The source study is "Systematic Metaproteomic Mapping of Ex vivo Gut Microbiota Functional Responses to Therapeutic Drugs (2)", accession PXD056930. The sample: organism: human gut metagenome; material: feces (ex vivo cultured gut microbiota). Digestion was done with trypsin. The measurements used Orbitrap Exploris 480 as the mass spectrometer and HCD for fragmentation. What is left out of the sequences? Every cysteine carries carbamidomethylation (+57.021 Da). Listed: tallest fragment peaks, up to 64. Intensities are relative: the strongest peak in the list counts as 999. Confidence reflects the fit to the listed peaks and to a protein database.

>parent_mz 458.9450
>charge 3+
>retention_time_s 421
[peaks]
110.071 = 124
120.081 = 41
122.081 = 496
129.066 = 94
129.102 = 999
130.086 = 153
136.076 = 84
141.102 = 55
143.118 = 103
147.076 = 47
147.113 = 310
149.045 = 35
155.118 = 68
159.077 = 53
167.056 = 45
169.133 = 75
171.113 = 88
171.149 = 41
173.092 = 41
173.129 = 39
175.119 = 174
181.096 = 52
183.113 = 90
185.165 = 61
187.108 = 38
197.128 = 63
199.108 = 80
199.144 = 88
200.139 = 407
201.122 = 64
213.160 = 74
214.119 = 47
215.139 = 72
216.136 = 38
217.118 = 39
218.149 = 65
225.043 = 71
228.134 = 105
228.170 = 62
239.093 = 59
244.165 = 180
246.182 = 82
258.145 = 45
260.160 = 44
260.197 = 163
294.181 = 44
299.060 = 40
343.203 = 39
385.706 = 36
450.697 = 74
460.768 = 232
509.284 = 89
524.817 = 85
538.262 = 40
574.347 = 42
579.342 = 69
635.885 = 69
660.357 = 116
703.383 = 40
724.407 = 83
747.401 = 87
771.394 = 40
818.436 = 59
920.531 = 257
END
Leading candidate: NIVKPVSKGPHAK
Match confidence: 99%
Modifications: none
Molecular formula: C62H107N19O16
Mass error: -0.8 ppm
Explained intensity: 45%
Cleavages seen: 7 of 12
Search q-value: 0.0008
Peptide ends: one end was not made by the enzyme
What each peak is: 110.07 (immonium H), 129.10 (y1-H2O), 130.09 (y1-NH3), 147.11 (y1), 200.14 (a2), 201.12 (y2-NH3), 218.15 (y2), 228.13 (b2), 460.77 (y9++), 509.28 (y5), 524.82 (y10++), 574.35 (y11++), 579.34 (b11++), 724.41 (y7), 920.53 (y9)